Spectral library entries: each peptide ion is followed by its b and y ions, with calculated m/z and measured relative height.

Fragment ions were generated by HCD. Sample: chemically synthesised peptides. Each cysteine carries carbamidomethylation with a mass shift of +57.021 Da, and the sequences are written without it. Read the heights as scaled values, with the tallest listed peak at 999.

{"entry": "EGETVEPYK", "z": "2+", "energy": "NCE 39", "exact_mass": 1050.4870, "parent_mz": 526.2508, "productMz": [147.113, 187.071, 310.176, 316.114, 368.697, 407.229, 417.162, 536.271, 635.340, 736.388, 865.430, 922.452], "intensity": [306, 137, 381, 21, 3, 999, 3, 179, 129, 159, 24, 33], "annotation": ["y(1)", "b(2)", "y(2)", "b(3)", "y(6)(2+)", "y(3)", "b(4)", "y(4)", "y(5)", "y(6)", "y(7)", "y(8)"]}

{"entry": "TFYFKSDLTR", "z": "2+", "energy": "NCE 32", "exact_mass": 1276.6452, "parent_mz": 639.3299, "productMz": [175.119, 249.123, 276.167, 360.206, 389.251, 412.187, 433.740, 504.278, 515.272, 559.255, 588.806, 591.310, 719.405, 866.473, 889.409, 1029.536, 1176.605], "intensity": [130, 818, 161, 124, 265, 308, 158, 99, 589, 21, 222, 753, 788, 999, 20, 873, 22], "annotation": ["y(1)", "b(2)", "y(2)", "y(6)(2+)", "y(3)", "b(3)", "y(7)(2+)", "y(4)", "y(8)(2+)", "b(4)", "y(9)(2+)", "y(5)", "y(6)", "y(7)", "b(7)", "y(8)", "y(9)"]}

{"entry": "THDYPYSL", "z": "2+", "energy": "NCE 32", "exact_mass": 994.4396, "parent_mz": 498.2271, "productMz": [110.071, 132.102, 219.134, 239.114, 259.106, 307.632, 354.141, 382.197, 389.164, 432.680, 479.250, 517.204, 614.257, 777.320, 864.352], "intensity": [36, 560, 738, 365, 2, 41, 625, 8, 4, 17, 17, 999, 332, 173, 35], "annotation": ["Imm-H", "y(1)", "y(2)", "b(2)", "b(4)(2+)", "b(5)(2+)", "b(3)", "y(3)", "b(6)(2+)", "b(7)(2+)", "y(4)", "b(4)", "b(5)", "b(6)", "b(7)"]}

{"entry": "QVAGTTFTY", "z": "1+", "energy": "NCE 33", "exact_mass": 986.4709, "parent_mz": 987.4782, "productMz": [182.081, 228.134, 283.129, 299.171, 356.193, 430.197, 457.241, 558.288, 705.357, 806.404], "intensity": [385, 999, 878, 593, 314, 189, 361, 245, 172, 331], "annotation": ["y(1)", "b(2)", "y(2)", "b(3)", "b(4)", "y(3)", "b(5)", "b(6)", "b(7)", "b(8)"]}

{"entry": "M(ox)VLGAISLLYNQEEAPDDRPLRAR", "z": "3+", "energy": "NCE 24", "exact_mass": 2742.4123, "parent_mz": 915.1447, "productMz": [175.119, 247.111, 306.701, 360.195, 384.751, 417.217, 442.265, 488.254, 548.305, 583.823, 601.338, 648.344, 688.370, 712.866, 768.495, 801.454, 833.916, 883.522, 971.990, 1028.532, 1072.048, 1128.590, 1164.109, 1192.620, 1249.161, 1249.639, 1298.696], "intensity": [48, 668, 47, 600, 345, 88, 418, 261, 39, 89, 133, 62, 61, 41, 34, 40, 92, 78, 200, 135, 664, 468, 189, 917, 615, 999, 46], "annotation": ["y(1)", "b(2)", "y(5)(2+)", "b(3)", "y(6)(2+)", "b(4)", "y(7)(2+)", "b(5)", "y(9)(2+)", "y(10)(2+)", "b(6)", "y(11)(2+)", "b(7)", "y(12)(2+)", "y(6)", "b(8)", "y(14)(2+)", "y(7)", "y(16)(2+)", "y(17)(2+)", "y(18)(2+)", "y(19)(2+)", "y(20)(2+)", "y(21)(2+)", "y(22)(2+)", "b(22)(2+)", "y(23)(2+)"]}

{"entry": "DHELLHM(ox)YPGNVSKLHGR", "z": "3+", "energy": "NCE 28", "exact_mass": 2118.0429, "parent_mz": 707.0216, "productMz": [175.119, 232.140, 253.093, 349.209, 369.199, 373.185, 382.136, 398.743, 446.703, 455.764, 482.283, 484.275, 495.220, 528.234, 532.802, 605.271, 608.304, 610.378, 614.333, 662.293, 687.851, 697.410, 711.827, 745.363, 755.343, 756.380, 796.479, 812.922, 819.391, 869.464, 892.398, 910.522, 933.986, 944.462, 967.543, 1055.462, 1064.596, 1227.659, 1323.579], "intensity": [115, 128, 840, 157, 294, 257, 558, 62, 562, 74, 324, 42, 429, 291, 999, 59, 336, 212, 296, 335, 225, 756, 200, 176, 45, 588, 176, 262, 54, 348, 145, 76, 405, 54, 175, 200, 733, 136, 41], "annotation": ["y(1)", "y(2)", "b(2)", "y(6)(2+)", "y(3)", "b(6)(2+)", "b(3)", "y(7)(2+)", "b(7)(2+)", "y(8)(2+)", "y(4)", "y(9)(2+)", "b(4)", "b(8)(2+)", "y(10)(2+)", "b(10)(2+)", "b(5)", "y(5)", "y(11)(2+)", "b(11)(2+)", "y(12)(2+)", "y(6)", "b(12)(2+)", "b(6)", "b(13)(2+)", "y(13)(2+)", "y(7)", "y(14)(2+)", "b(14)(2+)", "y(15)(2+)", "b(7)", "y(8)", "y(16)(2+)", "b(16)(2+)", "y(9)", "b(8)", "y(10)", "y(11)", "b(11)"]}

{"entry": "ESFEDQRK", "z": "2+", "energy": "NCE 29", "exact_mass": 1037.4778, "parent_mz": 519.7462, "productMz": [147.113, 217.082, 273.653, 303.214, 338.175, 411.709, 431.272, 455.225, 546.299, 675.342, 822.410, 892.380, 909.442], "intensity": [197, 219, 57, 87, 197, 999, 813, 809, 803, 834, 599, 87, 94], "annotation": ["y(1)", "b(2)", "y(4)(2+)", "y(2)", "y(5)(2+)", "y(6)(2+)", "y(3)", "y(7)(2+)", "y(4)", "y(5)", "y(6)", "b(7)", "y(7)"]}

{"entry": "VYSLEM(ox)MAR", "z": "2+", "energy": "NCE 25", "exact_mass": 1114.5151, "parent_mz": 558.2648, "productMz": [175.119, 246.156, 263.139, 350.171, 377.197, 427.199, 508.731, 524.232, 653.275, 766.359, 853.391, 870.374, 1016.454], "intensity": [128, 38, 296, 93, 26, 76, 141, 72, 213, 154, 999, 30, 128], "annotation": ["y(1)", "y(2)", "b(2)", "b(3)", "y(3)", "y(7)(2+)", "y(8)(2+)", "y(4)", "y(5)", "y(6)", "y(7)", "b(7)", "y(8)"]}

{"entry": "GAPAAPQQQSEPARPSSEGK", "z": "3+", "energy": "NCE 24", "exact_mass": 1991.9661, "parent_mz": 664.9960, "productMz": [129.066, 204.134, 226.119, 297.156, 368.193, 464.746, 465.246, 700.842, 813.398, 848.916, 849.421, 884.435, 932.961], "intensity": [15, 36, 43, 100, 275, 25, 18, 20, 999, 241, 201, 153, 97], "annotation": ["b(2)", "y(2)", "b(3)", "b(4)", "b(5)", "y(9)(2+)", "b(6)", "y(13)(2+)", "y(15)(2+)", "y(16)(2+)", "b(9)", "y(17)(2+)", "y(18)(2+)"]}

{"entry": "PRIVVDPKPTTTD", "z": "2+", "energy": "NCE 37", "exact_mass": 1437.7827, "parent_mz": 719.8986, "productMz": [235.092, 254.161, 336.140, 340.708, 437.188, 466.314, 501.808, 534.241, 565.382, 680.409, 759.388, 777.462, 905.557], "intensity": [43, 61, 44, 16, 14, 34, 37, 245, 66, 999, 109, 24, 121], "annotation": ["y(2)", "b(2)", "y(3)", "b(6)(2+)", "y(4)", "b(4)", "b(9)(2+)", "y(5)", "b(5)", "b(6)", "y(7)", "b(7)", "b(8)"]}

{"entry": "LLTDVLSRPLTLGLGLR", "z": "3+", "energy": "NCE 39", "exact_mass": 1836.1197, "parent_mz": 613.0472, "productMz": [175.119, 227.175, 328.223, 443.250, 515.330, 548.353, 591.870, 648.411, 655.403, 697.946, 729.462, 746.958, 755.459, 805.983, 862.525, 939.599, 1095.700, 1182.732, 1295.816], "intensity": [379, 422, 47, 32, 55, 563, 610, 646, 46, 999, 32, 68, 395, 919, 217, 133, 148, 88, 28], "annotation": ["y(1)", "b(2)", "b(3)", "b(4)", "y(5)", "y(10)(2+)", "y(11)(2+)", "y(12)(2+)", "b(6)", "y(13)(2+)", "y(7)", "b(14)(2+)", "y(14)(2+)", "y(15)(2+)", "y(16)(2+)", "y(9)", "y(10)", "y(11)", "y(12)"]}

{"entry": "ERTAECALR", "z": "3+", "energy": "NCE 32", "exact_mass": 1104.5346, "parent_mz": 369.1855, "productMz": [175.119, 260.139, 286.151, 288.203, 324.660, 359.240, 387.199, 458.236, 519.271, 587.278, 648.313], "intensity": [999, 25, 89, 378, 111, 459, 148, 234, 337, 190, 222], "annotation": ["y(1)", "y(4)(2+)", "b(2)", "y(2)", "y(5)(2+)", "y(3)", "b(3)", "b(4)", "y(4)", "b(5)", "y(5)"]}

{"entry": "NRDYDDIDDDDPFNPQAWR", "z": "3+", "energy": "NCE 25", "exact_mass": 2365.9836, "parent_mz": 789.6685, "productMz": [175.119, 271.151, 329.177, 361.198, 386.198, 432.235, 446.693, 504.207, 508.259, 549.242, 560.294, 561.720, 565.773, 657.347, 664.269, 676.747, 725.274, 771.390, 779.295, 798.808, 855.829, 892.380, 918.458, 1003.904, 1007.406, 1015.511, 1122.433, 1130.538, 1237.460, 1352.487, 1596.609, 1710.651], "intensity": [145, 14, 408, 175, 87, 165, 20, 65, 610, 54, 52, 28, 71, 999, 74, 117, 135, 428, 279, 63, 116, 350, 179, 83, 150, 451, 52, 86, 114, 600, 31, 84], "annotation": ["y(1)", "b(2)", "y(5)(2+)", "y(2)", "y(6)(2+)", "y(3)", "b(7)(2+)", "b(8)(2+)", "y(8)(2+)", "b(4)", "y(4)", "b(9)(2+)", "y(9)(2+)", "y(5)", "b(5)", "b(11)(2+)", "b(12)(2+)", "y(6)", "b(6)", "b(13)(2+)", "b(14)(2+)", "b(7)", "y(7)", "b(17)(2+)", "b(8)", "y(8)", "b(9)", "y(9)", "b(10)", "b(11)", "b(13)", "b(14)"]}

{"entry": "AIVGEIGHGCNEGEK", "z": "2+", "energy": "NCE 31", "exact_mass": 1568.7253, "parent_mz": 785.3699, "productMz": [147.113, 185.128, 284.197, 333.177, 462.219, 465.690, 470.261, 494.201, 550.743, 576.262, 615.264, 643.775, 693.309, 736.293, 777.425, 793.315, 834.447, 930.373, 987.395, 1100.479, 1229.521, 1286.543, 1385.611], "intensity": [221, 697, 66, 225, 52, 80, 261, 179, 211, 49, 50, 486, 998, 44, 66, 559, 58, 400, 999, 360, 67, 518, 242], "annotation": ["y(1)", "b(2)", "b(3)", "y(3)", "y(4)", "y(8)(2+)", "b(5)", "y(9)(2+)", "y(10)(2+)", "y(5)", "y(11)(2+)", "y(12)(2+)", "y(13)(2+)", "y(6)", "b(8)", "y(7)", "b(9)", "y(8)", "y(9)", "y(10)", "y(11)", "y(12)", "y(13)"]}